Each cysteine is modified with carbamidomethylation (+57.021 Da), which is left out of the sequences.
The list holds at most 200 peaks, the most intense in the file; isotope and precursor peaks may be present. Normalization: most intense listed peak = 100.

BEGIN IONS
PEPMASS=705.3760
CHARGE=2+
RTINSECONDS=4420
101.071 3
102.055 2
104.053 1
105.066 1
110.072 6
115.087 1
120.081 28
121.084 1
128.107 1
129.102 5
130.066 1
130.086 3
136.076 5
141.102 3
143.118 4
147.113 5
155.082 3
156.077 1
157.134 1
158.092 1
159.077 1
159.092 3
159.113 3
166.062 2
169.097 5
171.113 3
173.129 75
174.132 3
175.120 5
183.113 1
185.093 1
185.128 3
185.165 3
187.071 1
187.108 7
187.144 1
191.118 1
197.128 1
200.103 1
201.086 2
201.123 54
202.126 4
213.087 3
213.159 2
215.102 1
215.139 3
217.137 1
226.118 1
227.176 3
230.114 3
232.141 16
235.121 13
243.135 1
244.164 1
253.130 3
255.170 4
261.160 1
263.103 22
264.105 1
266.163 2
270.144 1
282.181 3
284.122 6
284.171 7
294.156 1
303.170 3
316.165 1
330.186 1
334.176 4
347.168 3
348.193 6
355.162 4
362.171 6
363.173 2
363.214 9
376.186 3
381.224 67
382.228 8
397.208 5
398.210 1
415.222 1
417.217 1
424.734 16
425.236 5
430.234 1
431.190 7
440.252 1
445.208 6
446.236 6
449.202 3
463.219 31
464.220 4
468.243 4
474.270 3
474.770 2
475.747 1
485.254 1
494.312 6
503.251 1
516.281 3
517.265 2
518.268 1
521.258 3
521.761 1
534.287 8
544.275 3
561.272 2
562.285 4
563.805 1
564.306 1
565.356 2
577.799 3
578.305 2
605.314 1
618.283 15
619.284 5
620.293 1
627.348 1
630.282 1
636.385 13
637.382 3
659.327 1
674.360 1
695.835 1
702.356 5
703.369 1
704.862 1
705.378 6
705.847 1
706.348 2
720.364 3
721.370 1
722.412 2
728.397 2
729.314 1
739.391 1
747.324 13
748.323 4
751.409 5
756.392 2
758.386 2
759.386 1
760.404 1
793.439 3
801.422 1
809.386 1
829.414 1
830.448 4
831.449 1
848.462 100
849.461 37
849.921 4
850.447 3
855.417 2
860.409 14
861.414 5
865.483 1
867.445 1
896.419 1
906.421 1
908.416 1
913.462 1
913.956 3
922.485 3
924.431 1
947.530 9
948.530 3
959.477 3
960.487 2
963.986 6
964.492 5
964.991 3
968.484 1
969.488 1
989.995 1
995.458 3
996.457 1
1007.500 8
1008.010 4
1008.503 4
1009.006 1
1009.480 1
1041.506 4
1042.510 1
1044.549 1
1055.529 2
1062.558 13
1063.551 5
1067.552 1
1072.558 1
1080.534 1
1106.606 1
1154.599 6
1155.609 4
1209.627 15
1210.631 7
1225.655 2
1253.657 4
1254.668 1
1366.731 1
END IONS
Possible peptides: {"SIFDVPDAALPHK": "almost certain"}
PTMs: none | Error: +1.7 ppm | Backbone bonds with an ion: 10 of 12 | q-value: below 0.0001 | Measured neutral mass: 1408.737 Da
Assignments:
y1	147.113
y2	284.171
y3	381.224
y4	494.312
y6	636.385
y7	751.409
y8	848.462
y8++	424.734
y9	947.530
y9++	474.270
y10	1062.558
y11	1209.627
y11++	605.314
b2	201.123
b3	348.193
b4	463.219
b5	562.285
y1-H2O	129.102
y1-NH3	130.086
y2-H2O	266.163
y3-H2O	363.214
y8-H2O	830.448
y10-H2O	1044.549
b2-H2O	183.113
b4-H2O	445.208
b5-H2O	544.275
a2	173.129
prec++	705.378
internal-AL-CO	157.134
internal-DA-CO	159.077
internal-PD-CO	185.093
internal-AL	185.128
internal-DA	187.071
internal-DV-CO	187.108
internal-VP	197.128
internal-PD	213.087
internal-DV	215.102
internal-PH	235.121
internal-IF	261.160
internal-FD	263.103
internal-ALP	282.181
internal-PDA	284.122
internal-PDAA	355.162
internal-FDV	362.171
internal-IFD	376.186
internal-PDAAL	468.243
imm(H)	110.072
imm(F)	120.081
imm(F) 13C	121.084
a2 13C	174.132
b2 13C	202.126
internal-FD 13C	264.105
internal-FDV 13C	363.173
y3 13C	382.228
y8++ 13C	425.236
b4 13C	464.220
y9++ 13C	474.770
y8-H2O 13C	831.449
y8 13C	849.461
y9 13C	948.530
y11 13C	1210.631

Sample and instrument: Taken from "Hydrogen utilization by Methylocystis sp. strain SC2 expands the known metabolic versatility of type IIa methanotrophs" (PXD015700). The sample was taken from Methylocystis hydrogenophila. Sample conditions: strain: SC2; material: cells. enzyme=trypsin. Mass spectrometer: Q Exactive.